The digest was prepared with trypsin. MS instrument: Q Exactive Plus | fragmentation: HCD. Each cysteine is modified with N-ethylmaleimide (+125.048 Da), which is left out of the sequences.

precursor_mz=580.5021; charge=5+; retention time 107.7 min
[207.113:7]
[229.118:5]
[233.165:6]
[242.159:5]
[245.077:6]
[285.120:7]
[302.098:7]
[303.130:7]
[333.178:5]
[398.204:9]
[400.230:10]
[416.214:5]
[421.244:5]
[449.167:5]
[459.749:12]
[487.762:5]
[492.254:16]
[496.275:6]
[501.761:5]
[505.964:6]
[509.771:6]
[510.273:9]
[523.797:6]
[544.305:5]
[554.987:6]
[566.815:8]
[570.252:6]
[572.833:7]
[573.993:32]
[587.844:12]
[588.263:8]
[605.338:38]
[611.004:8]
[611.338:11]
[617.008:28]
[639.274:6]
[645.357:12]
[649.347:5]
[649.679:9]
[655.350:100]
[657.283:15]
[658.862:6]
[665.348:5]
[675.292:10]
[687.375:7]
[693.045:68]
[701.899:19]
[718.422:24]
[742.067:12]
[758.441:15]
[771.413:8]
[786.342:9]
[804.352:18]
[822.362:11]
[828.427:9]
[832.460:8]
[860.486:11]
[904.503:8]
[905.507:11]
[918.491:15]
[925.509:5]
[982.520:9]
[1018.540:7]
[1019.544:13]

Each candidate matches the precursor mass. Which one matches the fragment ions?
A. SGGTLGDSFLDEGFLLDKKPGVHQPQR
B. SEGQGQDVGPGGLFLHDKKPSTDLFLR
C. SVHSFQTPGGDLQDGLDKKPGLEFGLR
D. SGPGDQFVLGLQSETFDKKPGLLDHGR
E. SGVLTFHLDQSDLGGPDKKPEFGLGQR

Option: A; peptide: SGGTLGDSFLDEGFLLDKKPGVHQPQR. How many b and y ions does each candidate match? 25 for A, 1 for B, 0 for C, 0 for D and 1 for E.

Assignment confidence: 99%
Fragment matches: y3+ 400.230; y5+ 665.348; y5++ 333.178; y8+ 918.491; y8++ 459.749; y9++ 523.797; y10++ 587.844; y11++ 645.357; y12++ 701.899; y13++ 758.441; y13+++ 505.964; y14+++ 554.987; y15++ 860.486; y15+++ 573.993; y16+++ 617.008; y17++ 982.520; y17+++ 655.350; y18+++ 693.045; y19+++ 742.067; y22+++ 828.427; b4+ 303.130; b5+ 416.214; b7+ 588.263; b8+ 675.292; b9+ 822.362; b4-H2O+ 285.120; b5-H2O+ 398.204; b7-H2O+ 570.252; b8-H2O+ 657.283; b9-H2O+ 804.352; internal LD 229.118; internal DE 245.077; internal DEG 302.098; internal DEGF 449.167